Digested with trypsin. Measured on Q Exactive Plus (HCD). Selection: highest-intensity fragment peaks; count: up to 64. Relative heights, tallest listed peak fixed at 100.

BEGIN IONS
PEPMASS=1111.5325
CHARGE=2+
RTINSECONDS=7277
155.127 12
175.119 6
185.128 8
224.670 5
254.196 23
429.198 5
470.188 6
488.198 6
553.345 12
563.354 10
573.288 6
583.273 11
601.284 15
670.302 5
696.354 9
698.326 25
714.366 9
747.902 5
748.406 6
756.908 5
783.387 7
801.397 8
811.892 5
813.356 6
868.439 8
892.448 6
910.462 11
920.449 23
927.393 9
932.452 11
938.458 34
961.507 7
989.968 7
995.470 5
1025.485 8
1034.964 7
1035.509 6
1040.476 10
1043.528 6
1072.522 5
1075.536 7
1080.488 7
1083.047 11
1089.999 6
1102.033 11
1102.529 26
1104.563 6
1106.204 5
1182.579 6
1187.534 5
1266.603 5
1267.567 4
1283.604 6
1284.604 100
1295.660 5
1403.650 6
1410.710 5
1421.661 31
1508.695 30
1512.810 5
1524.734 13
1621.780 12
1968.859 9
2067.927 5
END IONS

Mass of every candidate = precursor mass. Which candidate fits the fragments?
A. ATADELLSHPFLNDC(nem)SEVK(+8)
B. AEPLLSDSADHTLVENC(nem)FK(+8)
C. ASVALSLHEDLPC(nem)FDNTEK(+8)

Pick A, ATADELLSHPFLNDC(nem)SEVK(+8).

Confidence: high, 99%
Assignments:
155.127: y1+
254.196: y2+
698.326: y5+
813.356: y6+
927.393: y7+
1040.476: y8+
1187.534: y9+
1284.604: y10+
1421.661: y11+
1508.695: y12+
1621.780: y13+
932.452: y15++
989.968: y16++
1025.485: y17++
488.198: b5+
601.284: b6+
714.366: b7+
801.397: b8+
938.458: b9+
1035.509: b10+
1182.579: b11+
1295.660: b12+
1524.734: b14+
1968.859: b17+
2067.927: b18+
1266.603: y10-H2O+
1267.567: y10-NH3+
1403.650: y11-H2O+
470.188: b5-H2O+
583.273: b6-H2O+
696.354: b7-H2O+
783.387: b8-H2O+
920.449: b9-H2O+
573.288: a6+
910.462: a9+
1102.529: precursor-H2O++
429.198: int ADEL